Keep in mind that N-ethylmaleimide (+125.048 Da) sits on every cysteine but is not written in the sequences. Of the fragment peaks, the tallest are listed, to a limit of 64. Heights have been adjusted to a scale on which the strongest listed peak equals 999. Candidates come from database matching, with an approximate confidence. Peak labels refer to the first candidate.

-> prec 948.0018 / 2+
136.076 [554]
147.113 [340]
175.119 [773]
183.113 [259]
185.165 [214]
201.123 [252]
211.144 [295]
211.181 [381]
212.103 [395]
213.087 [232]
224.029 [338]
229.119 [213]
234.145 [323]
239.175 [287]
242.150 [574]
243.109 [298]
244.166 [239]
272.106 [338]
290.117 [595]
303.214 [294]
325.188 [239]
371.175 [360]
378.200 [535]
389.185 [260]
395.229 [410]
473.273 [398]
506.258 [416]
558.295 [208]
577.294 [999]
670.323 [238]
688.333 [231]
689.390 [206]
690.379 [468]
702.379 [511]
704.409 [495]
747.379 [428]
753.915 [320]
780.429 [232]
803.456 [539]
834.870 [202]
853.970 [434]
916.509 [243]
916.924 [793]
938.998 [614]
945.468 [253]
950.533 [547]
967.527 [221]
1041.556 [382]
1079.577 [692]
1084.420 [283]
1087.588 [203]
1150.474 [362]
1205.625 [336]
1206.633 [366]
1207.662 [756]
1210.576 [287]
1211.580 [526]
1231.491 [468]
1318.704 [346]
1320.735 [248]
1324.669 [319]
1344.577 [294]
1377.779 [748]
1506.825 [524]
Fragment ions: 147.113 is y1 | 183.113 is internal-TV-H2O | 201.123 is internal-TV | 229.119 is internal-VE | 234.145 is y2 | 272.106 is b3-H2O | 290.117 is b3 | 371.175 is b4-H2O | 378.200 is y4 | 389.185 is b4 | 506.258 is y5 | 577.294 is y6 | 670.323 is b7-H2O | 688.333 is b7 | 689.390 is y13++ | 690.379 is y7 | 753.915 is y14++ | 803.456 is y8 | 853.970 is y16++ | 938.998 is precursor-H2O++ | 945.468 is b9 | 950.533 is y9 | 1079.577 is y10 | 1205.625 is b11 | 1206.633 is b11 13C | 1207.662 is y11 | 1318.704 is b12 | 1320.735 is y12 | 1377.779 is y13 | 1506.825 is y14
Peptide matches:
1) GMTVEGLKEFIIAQGSSK 0.99
Formula: C83H139N21O27S
Monoisotopic mass: 1893.9870 Da
Bond coverage: 15 of 17
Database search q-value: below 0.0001
Protein match: Bifunctional glutamate/proline--tRNA ligase (GluProRS, P28668)
Residues: 471-488
Organism: Drosophila melanogaster
Neutral mass: 1893.989 Da
Residues the ladder does not order: G1-M2, G15-S16

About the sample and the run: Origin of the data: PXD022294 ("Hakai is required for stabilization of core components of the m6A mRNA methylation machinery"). The sample material stems from Drosophila melanogaster. Experimental condition: strain: S2R+; material: cells; genotype: control knockdown (lacZ dsRNA). Digestion of the proteins employed trypsin. Peptides were fragmented with HCD and the spectra were recorded on Q Exactive Plus.